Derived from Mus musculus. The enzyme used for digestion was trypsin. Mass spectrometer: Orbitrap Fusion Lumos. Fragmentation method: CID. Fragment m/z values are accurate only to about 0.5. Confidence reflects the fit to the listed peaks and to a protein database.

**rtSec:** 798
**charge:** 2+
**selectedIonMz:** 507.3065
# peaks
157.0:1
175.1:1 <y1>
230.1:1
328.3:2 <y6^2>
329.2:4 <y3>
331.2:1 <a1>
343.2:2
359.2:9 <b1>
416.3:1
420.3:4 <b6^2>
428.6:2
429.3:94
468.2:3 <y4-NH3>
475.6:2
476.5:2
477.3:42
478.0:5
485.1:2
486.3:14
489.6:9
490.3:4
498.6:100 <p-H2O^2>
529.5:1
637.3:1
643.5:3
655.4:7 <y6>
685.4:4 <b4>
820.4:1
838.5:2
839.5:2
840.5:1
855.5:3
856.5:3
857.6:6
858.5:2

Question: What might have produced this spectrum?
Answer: (+229.16)-EGIRGPR
Estimated confidence: probable

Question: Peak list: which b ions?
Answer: b1, b4 and b6.

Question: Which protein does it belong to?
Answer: Collagen alpha-2(I) chain (Col1a2, Q01149), residues 822 to 828.